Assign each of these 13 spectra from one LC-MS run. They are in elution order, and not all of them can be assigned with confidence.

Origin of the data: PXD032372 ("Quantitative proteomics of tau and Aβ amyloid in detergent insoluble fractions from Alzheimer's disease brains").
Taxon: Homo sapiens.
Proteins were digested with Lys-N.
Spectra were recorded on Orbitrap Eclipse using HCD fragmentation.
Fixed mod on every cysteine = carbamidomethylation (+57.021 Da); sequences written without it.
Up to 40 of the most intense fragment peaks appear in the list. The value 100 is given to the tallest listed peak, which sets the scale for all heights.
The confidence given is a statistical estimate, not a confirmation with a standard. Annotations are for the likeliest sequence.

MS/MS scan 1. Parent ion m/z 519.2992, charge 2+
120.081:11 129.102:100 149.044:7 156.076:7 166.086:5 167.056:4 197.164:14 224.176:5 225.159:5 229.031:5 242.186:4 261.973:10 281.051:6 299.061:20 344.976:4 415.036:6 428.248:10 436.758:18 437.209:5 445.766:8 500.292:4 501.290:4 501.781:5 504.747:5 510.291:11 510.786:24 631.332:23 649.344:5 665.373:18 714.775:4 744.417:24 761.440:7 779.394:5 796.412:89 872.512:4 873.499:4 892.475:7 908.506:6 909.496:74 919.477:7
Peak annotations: 120.081 = imm. F | 166.086 = y1 | 224.176 = b2-H2O | 225.159 = b2-NH3 | 242.186 = b2 | 428.248 = b8-NH3^2+ | 436.758 = b8^2+ | 510.291 = p-H2O^2+ | 510.786 = p-NH3^2+ | 665.373 = y6 | 744.417 = b7 | 796.412 = y7 | 872.512 = b8 | 892.475 = y8-NH3 | 909.496 = y8
Best hit: KLMGRGTKF
Estimated probability: 0.99
Alternative assignments: none

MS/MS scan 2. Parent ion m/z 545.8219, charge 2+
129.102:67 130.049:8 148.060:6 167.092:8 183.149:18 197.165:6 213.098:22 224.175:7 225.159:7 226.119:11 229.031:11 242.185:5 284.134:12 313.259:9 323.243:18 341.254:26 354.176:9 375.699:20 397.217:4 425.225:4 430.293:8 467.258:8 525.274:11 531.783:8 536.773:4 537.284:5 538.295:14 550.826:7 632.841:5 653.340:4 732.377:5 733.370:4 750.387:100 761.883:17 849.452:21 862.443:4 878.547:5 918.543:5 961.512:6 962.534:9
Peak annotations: 224.175 = b2-H2O | 225.159 = b2-NH3 | 242.185 = b2 | 313.259 = a3 | 323.243 = b3-H2O | 341.254 = b3 | 375.699 = y7^2+ | 425.225 = y8^2+ | 653.340 = y6 | 733.370 = y7-NH3 | 750.387 = y7 | 849.452 = y8 | 918.543 = b9-NH3 | 962.534 = y9
Best hit: KLVPAIQNAH
Estimated probability: 0.90
Alternative assignments: none

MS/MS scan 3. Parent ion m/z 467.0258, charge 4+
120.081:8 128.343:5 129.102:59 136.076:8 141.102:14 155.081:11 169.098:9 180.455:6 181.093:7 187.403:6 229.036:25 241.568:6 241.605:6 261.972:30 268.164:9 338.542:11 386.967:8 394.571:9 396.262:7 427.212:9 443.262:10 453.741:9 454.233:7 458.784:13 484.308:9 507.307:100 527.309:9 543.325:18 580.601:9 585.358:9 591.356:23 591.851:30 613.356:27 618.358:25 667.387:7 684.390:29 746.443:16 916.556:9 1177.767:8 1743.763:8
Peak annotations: 129.102 = y1-H2O | 141.102 = internal-AP-CO | 155.081 = internal-PG | 169.098 = internal-AP | 268.164 = internal-PGI | 338.542 = y9^3+ | 394.571 = y11^3+ | 396.262 = internal-PGIK | 458.784 = y8^2+ | 484.308 = b4 | 507.307 = y9^2+ | 585.358 = a5 | 591.356 = y11^2+ | 613.356 = b5 | 618.358 = y5 | 684.390 = b6 | 746.443 = y6 | 916.556 = y8
Best hit: KIIEEAPAPGIKSEVRK
Estimated probability: 0.90
Alternative assignments: none

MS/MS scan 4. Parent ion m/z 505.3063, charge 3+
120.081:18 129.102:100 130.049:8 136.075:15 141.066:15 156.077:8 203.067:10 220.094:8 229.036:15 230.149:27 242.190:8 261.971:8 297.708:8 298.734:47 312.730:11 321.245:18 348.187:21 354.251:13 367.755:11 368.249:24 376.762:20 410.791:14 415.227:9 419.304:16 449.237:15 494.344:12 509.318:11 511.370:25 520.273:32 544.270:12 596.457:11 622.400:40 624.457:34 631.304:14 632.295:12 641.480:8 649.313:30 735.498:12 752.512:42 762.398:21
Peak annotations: 203.067 = y2-NH3 | 220.094 = y2 | 230.149 = internal-TK | 312.730 = b5^2+ | 348.187 = y3 | 367.755 = b6-H2O^2+ | 368.249 = b6-NH3^2+ | 376.762 = b6^2+ | 415.227 = internal-ATKN | 449.237 = y4 | 494.344 = b4-NH3 | 511.370 = b4 | 520.273 = y5 | 596.457 = a5 | 624.457 = b5 | 631.304 = y6-H2O | 632.295 = y6-NH3 | 649.313 = y6 | 735.498 = b6-NH3 | 752.512 = b6 | 762.398 = y7
Best hit: KRLLLQLEATKNS
Estimated probability: 0.99
Alternative assignments: none

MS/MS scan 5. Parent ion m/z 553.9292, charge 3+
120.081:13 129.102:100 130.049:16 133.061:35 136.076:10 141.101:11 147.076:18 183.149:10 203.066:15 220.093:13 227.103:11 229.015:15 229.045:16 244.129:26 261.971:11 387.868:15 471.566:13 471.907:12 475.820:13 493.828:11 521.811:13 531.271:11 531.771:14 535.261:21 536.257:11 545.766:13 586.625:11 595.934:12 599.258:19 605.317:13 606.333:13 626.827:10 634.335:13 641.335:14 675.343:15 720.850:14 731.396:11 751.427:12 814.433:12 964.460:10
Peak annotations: 120.081 = imm. F | 133.061 = y1 | 203.066 = y2-NH3 | 220.093 = y2 | 531.271 = y9^2+ | 531.771 = b9^2+ | 535.261 = b5-CH4SO | 599.258 = b5 | 605.317 = b10^2+ | 720.850 = b12^2+ | 964.460 = y8
Best hit: KM[Oxidation]DAHPPRLFACSN
Estimated probability: 0.90
Alternative assignments: none

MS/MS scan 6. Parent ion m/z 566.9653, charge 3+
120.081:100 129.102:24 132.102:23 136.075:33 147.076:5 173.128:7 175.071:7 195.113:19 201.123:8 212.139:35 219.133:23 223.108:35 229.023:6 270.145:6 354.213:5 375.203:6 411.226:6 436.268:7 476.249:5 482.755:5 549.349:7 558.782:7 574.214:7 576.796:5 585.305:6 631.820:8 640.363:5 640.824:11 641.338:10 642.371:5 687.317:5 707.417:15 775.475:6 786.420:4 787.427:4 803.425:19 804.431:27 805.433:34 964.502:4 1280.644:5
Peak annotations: 132.102 = y1 | 201.123 = y2-H2O | 219.133 = y2 | 354.213 = b7^2+ | 436.268 = b4 | 482.755 = b9^2+ | 549.349 = b5 | 576.796 = b11^2+ | 631.820 = b12-H2O^2+ | 640.824 = b12^2+ | 687.317 = internal-PCSTQI | 707.417 = b7 | 964.502 = b9 | 1280.644 = b12
Best hit: KAHVIGTPCSTQISSL
Estimated probability: 0.99
Alternative assignments: none

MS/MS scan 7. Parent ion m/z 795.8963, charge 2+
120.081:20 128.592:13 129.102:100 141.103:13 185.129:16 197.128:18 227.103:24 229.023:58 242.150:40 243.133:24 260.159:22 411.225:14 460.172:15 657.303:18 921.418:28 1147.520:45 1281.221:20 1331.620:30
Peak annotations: 242.150 = y2-H2O | 243.133 = y2-NH3 | 260.159 = y2 | 411.225 = internal-PELA | 657.303 = b13-H2O^2+ | 921.418 = b9 | 1147.520 = b11 | 1331.620 = b13
Best hit: KVSSSSESEPELAQL
Estimated probability: 0.60
Alternative assignments: none

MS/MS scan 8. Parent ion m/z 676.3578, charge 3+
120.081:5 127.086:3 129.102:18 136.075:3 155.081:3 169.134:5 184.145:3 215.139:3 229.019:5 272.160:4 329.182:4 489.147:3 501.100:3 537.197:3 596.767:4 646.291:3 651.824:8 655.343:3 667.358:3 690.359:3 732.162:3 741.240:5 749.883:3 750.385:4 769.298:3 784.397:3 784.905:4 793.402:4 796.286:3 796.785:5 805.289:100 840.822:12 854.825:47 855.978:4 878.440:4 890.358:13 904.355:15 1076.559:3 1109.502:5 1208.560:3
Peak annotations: 272.160 = y3 | 329.182 = y4 | 651.824 = b11^2+ | 749.883 = b13^2+ | 750.385 = b13^2+ 13C | 784.397 = b14-H2O^2+ | 784.905 = b14-H2O^2+ 13C | 793.402 = b14^2+ | 878.440 = b16^2+
Best hit: KRM[Oxidation]LDAQVQTDPVSIGPVG
Estimated probability: 0.90
Alternative assignments: none

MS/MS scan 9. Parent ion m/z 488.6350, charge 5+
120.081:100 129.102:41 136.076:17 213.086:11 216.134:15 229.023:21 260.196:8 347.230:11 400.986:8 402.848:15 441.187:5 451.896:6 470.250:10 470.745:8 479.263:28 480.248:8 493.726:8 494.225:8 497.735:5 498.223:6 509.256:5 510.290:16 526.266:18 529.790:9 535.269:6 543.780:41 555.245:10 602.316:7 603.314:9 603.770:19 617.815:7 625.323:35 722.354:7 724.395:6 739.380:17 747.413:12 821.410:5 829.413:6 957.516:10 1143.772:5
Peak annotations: 120.081 = imm. F | 213.086 = internal-PD | 402.848 = y11^3+ | 441.187 = y8^2+ | 470.250 = b8-H2O^2+ | 470.745 = b8-NH3^2+ | 479.263 = b8^2+ | 497.735 = y9^2+ | 535.269 = b9-NH3^2+ | 543.780 = b9^2+ | 555.245 = y10^2+ | 603.770 = y11^2+ | 957.516 = b8
Best hit: KLRFPAEDEFPDLSAHNNHMA
Estimated probability: 0.90
Alternative assignments: none

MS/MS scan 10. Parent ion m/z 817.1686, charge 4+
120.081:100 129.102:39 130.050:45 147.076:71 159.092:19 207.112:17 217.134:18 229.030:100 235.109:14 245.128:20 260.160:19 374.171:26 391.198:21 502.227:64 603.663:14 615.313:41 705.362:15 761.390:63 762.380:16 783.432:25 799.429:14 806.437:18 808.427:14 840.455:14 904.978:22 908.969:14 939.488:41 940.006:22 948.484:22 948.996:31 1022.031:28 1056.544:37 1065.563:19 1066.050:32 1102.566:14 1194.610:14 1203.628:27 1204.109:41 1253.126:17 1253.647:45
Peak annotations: 120.081 = imm. F | 130.050 = y1-NH3 | 147.076 = y1 | 207.112 = internal-SF-CO | 217.134 = internal-PF-CO | 235.109 = internal-SF | 245.128 = internal-PF | 260.160 = y2 | 374.171 = internal-PFE | 502.227 = internal-PFEQ | 603.663 = b15^3+ | 615.313 = internal-PFEQI | 761.390 = y6 | 783.432 = b13^2+ | 840.455 = b14^2+ | 904.978 = b15^2+ | 939.488 = b16-H2O^2+ | 948.484 = b16^2+ | 1022.031 = b17^2+ | 1056.544 = b18-H2O^2+ | 1065.563 = b18^2+ | 1194.610 = b20-H2O^2+ | 1253.126 = b21^2+
Best hit: KTTIKKNTLNPYYNESFSFEVPFEQIQ
Estimated probability: 0.90
Alternative assignments: none

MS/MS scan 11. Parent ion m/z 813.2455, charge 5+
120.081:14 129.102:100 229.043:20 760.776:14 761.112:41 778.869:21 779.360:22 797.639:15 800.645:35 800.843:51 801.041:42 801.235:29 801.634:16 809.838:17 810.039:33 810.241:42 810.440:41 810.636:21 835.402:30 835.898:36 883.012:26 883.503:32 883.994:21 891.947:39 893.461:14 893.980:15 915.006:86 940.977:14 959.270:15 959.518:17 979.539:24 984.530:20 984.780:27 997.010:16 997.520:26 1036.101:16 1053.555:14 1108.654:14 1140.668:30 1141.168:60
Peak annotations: 120.081 = imm. F | 760.776 = y21^3+ | 778.869 = b13^2+ | 779.360 = b7-NH3 | 809.838 = p-NH3^5+ | 810.039 = p-NH3^5+ 13C | 810.241 = p-NH3^5+ 13C2 | 810.440 = p-NH3^5+ 13C3 | 835.402 = b14^2+ | 835.898 = b14^2+ 13C | 883.012 = y17-CH4SO^2+ | 891.947 = b15^2+ | 915.006 = y17^2+ | 979.539 = y9 | 997.010 = b17^2+ | 997.520 = b17^2+ 13C | 1053.555 = b18^2+ | 1140.668 = y21^2+ | 1141.168 = y21^2+ 13C
Best hit: KTNFFGTRDVCTELLPLIKPQGRVVNVSSIM[Oxidation]SVRAL
Estimated probability: 0.60
Alternative assignments: none

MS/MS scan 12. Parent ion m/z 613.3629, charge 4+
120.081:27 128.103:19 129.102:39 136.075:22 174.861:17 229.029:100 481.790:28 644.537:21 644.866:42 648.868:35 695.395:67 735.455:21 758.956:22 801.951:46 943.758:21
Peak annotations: 120.081 = imm. F | 481.790 = b9^2+ | 644.866 = y11^2+ | 695.395 = y12^2+ | 735.455 = b7 | 801.951 = y14^2+
Best hit: KVSHLLGINVTDFTRGILTPRI
Estimated probability: 0.60
Alternative assignments: none

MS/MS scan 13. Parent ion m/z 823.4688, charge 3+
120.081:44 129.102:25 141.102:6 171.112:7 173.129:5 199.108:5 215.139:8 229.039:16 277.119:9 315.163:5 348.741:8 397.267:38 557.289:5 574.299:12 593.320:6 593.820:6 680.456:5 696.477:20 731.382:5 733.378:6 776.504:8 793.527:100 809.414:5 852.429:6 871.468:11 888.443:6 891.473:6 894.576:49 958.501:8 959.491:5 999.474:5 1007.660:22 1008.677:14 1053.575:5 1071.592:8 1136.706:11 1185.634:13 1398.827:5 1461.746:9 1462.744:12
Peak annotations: 120.081 = imm. F | 171.112 = internal-LG | 199.108 = internal-PT | 215.139 = internal-IT | 277.119 = internal-FE | 315.163 = internal-SVQ | 348.741 = y6^2+ | 397.267 = y7^2+ | 574.299 = b5 | 593.320 = b12^2+ | 593.820 = b12^2+ 13C | 696.477 = y6 | 731.382 = b14^2+ | 776.504 = y7-NH3 | 793.527 = y7 | 871.468 = b8 | 894.576 = y8 | 958.501 = b9 | 1007.660 = y9 | 1053.575 = b10-H2O | 1071.592 = b10 | 1136.706 = y10 | 1185.634 = b12 | 1461.746 = b14 | 1462.744 = b14 13C
Best hit: KMSVQPTVSLGGFEITPPVVLRL
Estimated probability: 0.90
Alternative assignments: none